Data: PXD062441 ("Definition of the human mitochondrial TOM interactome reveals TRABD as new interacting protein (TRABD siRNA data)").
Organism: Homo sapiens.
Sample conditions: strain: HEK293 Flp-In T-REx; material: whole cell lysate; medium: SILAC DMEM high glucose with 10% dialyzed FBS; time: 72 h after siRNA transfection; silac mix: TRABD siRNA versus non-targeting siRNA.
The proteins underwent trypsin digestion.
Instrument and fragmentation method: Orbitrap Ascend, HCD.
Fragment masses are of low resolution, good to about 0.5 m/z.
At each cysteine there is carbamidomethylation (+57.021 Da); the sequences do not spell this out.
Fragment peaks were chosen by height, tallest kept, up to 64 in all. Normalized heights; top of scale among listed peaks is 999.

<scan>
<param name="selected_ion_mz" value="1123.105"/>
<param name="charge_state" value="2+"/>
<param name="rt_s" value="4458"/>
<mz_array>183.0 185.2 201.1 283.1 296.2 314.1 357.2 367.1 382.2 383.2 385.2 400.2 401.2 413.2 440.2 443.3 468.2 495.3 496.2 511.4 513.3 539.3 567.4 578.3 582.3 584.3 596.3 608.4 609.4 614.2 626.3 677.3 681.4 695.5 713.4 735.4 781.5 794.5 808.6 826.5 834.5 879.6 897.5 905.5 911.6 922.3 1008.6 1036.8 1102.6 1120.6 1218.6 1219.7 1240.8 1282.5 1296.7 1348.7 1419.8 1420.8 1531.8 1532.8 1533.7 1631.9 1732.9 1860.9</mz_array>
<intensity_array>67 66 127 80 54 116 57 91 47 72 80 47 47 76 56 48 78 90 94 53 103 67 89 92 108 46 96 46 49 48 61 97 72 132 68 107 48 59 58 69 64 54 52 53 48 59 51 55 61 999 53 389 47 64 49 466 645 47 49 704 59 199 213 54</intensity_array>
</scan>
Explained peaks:
* 185.2 = y1 +R[+10.0083]
* 582.3 = y4 +SYF
* 681.4 = y5 +V
* 794.5 = y6 +L
* 1120.6 = y9 +PTQ
* 1219.7 = y10 +V
* 1348.7 = y11 +E
* 1419.8 = y12 +A
* 1532.8 = y13 +L
* 1631.9 = y14 +V
* 1732.9 = y15 +T
* 1860.9 = y16 +Q
* 201.1 = b2 +EA
* 314.1 = b3 +L
* 385.2 = b4 +A
* 513.3 = b5 +Q
* 614.2 = b6 +T
* 713.4 = b7 +V
* 826.5 = b8 +L
* 897.5 = b9 +A
* 905.5 = y7-17
* 1102.6 = y9-18
* 183.0 = b2-18
* 296.2 = b3-18
* 367.1 = b4-18
* 496.2 = b5-17
* 596.3 = b6-18
* 695.5 = b7-18
* 879.6 = b9-18
* 1008.6 = b10-18
* 357.2 = a4
* 495.3 = y3 or b5-18
* 1420.8 = y12 isotope
* 1533.7 = y13 isotope
Match: EALAQTVLAEVPTQLVSYFR[+10.0083]
Match probability: 99%
Alternative assignments: none found
Explained intensity: 75%
Cleavages seen: 14 of 19
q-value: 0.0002
Protein: Copine-1 (CPNE1, Q99829)
Position in protein: 495-514
Taxon: Homo sapiens
Observed mass: 2244.195 Da